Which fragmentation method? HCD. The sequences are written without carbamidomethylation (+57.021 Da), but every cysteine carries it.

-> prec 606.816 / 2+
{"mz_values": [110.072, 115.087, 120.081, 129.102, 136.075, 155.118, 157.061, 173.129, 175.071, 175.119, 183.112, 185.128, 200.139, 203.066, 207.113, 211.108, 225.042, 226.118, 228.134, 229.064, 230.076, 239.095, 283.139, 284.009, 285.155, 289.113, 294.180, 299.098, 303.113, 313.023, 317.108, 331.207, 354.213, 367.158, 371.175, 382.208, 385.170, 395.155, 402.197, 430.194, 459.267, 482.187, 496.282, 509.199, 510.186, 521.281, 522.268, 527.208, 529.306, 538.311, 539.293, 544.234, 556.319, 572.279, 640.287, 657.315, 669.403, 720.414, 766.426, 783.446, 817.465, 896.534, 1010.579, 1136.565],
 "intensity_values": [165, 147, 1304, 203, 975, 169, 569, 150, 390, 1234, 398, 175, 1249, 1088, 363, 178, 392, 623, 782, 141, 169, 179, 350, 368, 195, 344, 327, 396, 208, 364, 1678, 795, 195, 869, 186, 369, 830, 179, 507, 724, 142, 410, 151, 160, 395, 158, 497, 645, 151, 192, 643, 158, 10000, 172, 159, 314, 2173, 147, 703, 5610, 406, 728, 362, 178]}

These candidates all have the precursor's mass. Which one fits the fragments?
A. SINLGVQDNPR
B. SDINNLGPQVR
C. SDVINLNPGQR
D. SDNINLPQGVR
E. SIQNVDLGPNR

(D)

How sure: 90%
Assignments: y1 at 175.119 | y3 at 331.207 | y4 at 459.267 | y5 at 556.319 | y6 at 669.403 | y7 at 783.446 | y8 at 896.534 | y9 at 1010.579 | b2 at 203.066 | b3 at 317.108 | b4 at 430.194 | b5 at 544.234 | b6 at 657.315 | y5-NH3 at 539.293 | y7-NH3 at 766.426 | b3-H2O at 299.098 | b5-NH3 at 527.208 | b6-NH3 at 640.287 | a2 at 175.071 | a3 at 289.113 | a4 at 402.197 | internal NI-CO at 200.139 | internal PQ at 226.118 | internal NI at 228.134 | internal DN at 230.076 | internal PQG at 283.139 | internal QGV at 285.155 | internal PQGV at 382.208